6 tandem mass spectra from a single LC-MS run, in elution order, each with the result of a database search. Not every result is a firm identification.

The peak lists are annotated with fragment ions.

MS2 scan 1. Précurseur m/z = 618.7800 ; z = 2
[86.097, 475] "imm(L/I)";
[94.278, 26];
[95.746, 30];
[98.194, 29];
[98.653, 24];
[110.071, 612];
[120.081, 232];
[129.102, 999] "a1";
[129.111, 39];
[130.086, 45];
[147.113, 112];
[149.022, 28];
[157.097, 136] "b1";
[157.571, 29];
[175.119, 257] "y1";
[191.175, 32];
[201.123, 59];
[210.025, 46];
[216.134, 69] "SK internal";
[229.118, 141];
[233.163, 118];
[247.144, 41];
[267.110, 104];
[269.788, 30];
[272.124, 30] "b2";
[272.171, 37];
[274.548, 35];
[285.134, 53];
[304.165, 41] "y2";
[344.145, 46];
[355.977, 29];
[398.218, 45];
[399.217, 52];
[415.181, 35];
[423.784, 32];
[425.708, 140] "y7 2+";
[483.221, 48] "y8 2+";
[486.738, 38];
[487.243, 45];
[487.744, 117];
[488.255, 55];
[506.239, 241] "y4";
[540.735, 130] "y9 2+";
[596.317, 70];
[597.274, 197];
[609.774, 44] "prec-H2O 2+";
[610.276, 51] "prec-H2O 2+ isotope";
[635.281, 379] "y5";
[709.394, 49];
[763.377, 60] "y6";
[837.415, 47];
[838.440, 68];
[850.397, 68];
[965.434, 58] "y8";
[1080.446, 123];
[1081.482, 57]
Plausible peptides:
  (+43.01)-IDDSKEAMER (confidence 99%)
Molecular formula: C48H81N15O21S | Intensity explained: 51% | Bond coverage: 8 of 9

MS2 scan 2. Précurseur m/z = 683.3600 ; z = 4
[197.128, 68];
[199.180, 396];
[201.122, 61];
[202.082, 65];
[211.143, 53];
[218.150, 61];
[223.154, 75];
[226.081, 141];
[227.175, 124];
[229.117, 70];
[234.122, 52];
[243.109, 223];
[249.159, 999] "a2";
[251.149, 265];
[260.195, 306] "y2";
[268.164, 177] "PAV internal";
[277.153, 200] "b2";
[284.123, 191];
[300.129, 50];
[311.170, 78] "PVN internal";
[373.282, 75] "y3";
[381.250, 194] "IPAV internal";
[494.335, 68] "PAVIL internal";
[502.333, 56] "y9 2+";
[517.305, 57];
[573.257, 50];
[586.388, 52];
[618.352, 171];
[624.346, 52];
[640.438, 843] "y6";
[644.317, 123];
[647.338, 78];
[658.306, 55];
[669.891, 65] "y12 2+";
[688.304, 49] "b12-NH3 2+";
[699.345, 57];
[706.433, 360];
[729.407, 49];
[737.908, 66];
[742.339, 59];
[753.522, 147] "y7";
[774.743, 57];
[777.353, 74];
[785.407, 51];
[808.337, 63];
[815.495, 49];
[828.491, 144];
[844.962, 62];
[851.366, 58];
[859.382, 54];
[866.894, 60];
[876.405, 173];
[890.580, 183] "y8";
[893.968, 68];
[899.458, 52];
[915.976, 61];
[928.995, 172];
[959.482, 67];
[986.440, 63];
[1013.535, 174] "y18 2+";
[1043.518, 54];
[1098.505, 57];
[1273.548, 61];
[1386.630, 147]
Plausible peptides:
  LYN(+0.98)QGKPVNFDDYGDIHIPAVILK (confidence 45%)
  LYNQ(+0.98)GKPVNFDDYGDIHIPAVILK (confidence 30%)
  LYNQGKPVN(+0.98)FDDYGDIHIPAVILK (confidence 15%)

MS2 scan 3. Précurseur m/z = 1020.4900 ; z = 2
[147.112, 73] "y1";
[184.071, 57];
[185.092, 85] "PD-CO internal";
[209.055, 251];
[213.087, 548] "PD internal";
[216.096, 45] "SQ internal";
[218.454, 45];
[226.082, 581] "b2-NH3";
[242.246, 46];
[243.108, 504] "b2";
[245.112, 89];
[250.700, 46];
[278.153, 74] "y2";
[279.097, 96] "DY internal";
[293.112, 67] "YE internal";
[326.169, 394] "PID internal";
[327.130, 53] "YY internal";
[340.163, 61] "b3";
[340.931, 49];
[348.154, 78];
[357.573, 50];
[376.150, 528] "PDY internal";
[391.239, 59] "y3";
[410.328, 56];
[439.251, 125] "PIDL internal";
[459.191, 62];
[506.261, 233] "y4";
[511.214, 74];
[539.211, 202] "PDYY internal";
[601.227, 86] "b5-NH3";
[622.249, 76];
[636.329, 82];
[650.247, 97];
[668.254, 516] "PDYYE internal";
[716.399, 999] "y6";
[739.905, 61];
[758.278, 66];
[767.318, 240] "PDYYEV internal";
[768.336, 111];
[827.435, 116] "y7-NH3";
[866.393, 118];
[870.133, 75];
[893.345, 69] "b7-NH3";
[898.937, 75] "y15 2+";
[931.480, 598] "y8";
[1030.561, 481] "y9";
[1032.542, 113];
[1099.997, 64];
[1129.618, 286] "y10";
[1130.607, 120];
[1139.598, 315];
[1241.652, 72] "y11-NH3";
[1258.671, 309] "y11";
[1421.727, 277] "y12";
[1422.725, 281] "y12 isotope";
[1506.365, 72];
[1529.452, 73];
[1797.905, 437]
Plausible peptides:
  NQPDYYEVVSQPIDLMK as its M+1 isotope (confidence 90%)
Molecular formula: C91H139N21O30S | Intensity explained: 74% | Bond coverage: 12 of 16

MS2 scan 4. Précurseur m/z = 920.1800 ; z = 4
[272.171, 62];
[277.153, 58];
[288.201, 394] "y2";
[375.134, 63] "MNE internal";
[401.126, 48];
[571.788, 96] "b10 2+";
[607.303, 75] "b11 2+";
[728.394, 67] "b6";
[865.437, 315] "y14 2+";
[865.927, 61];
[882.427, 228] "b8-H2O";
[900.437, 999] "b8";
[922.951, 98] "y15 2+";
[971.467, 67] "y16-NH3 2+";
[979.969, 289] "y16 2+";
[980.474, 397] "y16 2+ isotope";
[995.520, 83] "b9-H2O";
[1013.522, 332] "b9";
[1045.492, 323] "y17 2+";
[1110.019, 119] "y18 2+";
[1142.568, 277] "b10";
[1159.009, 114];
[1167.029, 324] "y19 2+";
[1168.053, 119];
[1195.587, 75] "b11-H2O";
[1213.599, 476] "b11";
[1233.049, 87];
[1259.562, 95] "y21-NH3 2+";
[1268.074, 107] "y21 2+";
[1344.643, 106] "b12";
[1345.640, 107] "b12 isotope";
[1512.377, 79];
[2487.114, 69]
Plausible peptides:
  ELRETVGDLEAMNEMNDELQENARETELELR as its M+1 isotope (confidence 80%)
  ELRETVGDLEAMN(+0.98)EMNDELQENARETELELR (confidence 5%)

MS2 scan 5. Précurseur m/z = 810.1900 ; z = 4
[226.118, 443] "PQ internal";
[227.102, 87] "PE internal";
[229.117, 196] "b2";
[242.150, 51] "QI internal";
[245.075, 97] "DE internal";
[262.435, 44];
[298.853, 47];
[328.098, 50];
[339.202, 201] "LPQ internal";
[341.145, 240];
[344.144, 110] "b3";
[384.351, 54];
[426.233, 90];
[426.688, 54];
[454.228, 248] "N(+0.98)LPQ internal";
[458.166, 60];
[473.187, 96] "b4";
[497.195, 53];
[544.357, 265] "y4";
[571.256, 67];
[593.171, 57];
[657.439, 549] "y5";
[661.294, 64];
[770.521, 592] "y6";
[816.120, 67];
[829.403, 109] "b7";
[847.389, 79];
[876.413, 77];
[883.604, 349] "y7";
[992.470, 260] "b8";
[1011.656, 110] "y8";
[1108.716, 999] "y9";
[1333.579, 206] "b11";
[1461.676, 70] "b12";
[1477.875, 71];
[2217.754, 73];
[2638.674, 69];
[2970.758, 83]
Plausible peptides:
  DLDELSRYPEDKITPEN(+0.98)LPQILLQLKR (confidence 90%)
  DLDELSRYPEDKITPENLPQILLQLKR as its M+1 isotope (confidence 5%)
Molecular formula: C144H237N37O47 | Intensity explained: 78% | Bond coverage: 13 of 26

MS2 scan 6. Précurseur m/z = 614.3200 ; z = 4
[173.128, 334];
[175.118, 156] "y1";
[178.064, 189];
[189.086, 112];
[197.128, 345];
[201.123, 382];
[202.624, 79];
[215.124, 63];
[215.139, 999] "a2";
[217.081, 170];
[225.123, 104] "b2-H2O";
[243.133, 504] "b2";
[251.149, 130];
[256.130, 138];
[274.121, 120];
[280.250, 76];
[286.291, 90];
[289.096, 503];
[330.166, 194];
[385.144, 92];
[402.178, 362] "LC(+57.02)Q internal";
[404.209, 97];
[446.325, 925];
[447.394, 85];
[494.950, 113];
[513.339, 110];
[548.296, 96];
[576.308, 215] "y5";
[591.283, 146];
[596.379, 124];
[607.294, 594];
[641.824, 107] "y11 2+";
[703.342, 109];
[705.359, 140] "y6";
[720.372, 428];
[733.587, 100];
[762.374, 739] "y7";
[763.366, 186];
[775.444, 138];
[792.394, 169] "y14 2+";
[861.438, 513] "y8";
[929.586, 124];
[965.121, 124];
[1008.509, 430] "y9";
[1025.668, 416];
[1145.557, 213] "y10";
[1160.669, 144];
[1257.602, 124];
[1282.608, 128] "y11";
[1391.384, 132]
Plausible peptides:
  ELLC(+57.02)QLLTSLHHFVGEGESKR as its M+1 isotope (confidence 90%)
Molecular formula: C107H173N31O33S | Intensity explained: 39% | Bond coverage: 10 of 20

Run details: The sample was obtained from Homo sapiens. Conditions of this sample: material: cultured cells; fraction: HILIC fraction 11. Protease used: trypsin. Fragmentation by HCD.